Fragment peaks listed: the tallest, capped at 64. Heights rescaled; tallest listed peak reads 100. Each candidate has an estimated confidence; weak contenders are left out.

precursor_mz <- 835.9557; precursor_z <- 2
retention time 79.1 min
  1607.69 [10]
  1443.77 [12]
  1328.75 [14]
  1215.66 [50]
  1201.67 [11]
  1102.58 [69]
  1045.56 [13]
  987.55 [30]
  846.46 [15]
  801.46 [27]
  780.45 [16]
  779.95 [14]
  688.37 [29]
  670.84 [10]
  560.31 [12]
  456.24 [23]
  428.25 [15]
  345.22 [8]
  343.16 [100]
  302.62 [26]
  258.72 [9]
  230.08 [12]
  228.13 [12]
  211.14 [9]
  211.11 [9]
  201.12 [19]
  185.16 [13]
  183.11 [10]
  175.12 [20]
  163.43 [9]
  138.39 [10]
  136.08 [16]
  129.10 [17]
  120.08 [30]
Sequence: INDIIDSVLQTGVQR, 0.99
Mods: none
Formula: C71H123N21O25
Bond coverage: 9 of 14
From protein: Cytoskeleton assembly control protein Sla2 (ASPBRDRAFT_61705, A0A1L9V320)
Position in protein: 634-648
Protein's organism: Aspergillus brasiliensis
Neutral mass: 1669.897 Da
Residues the ladder does not order: I1-N2, S7-V8, T11-Q14
Peaks accounted for:
m/z 175.12: y1
m/z 211.11: b2-NH3
m/z 228.13: b2
m/z 230.08: internal ND
m/z 343.16: b3
m/z 428.25: a4
m/z 456.24: b4
m/z 560.31: y5
m/z 688.37: y6
m/z 801.46: y7
m/z 987.55: y9
m/z 1102.58: y10
m/z 1215.66: y11
m/z 1328.75: y12
m/z 1443.77: y13

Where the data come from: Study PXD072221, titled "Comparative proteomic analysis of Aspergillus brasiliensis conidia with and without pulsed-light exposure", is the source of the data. Species: Aspergillus brasiliensis CBS 101740. Recorded for this sample: strain: CBS 101740; material: conidia; treatment: pulsed light; dose: 1.24 J/cm2. The protease used was trypsin. Instrument used: Q Exactive HF.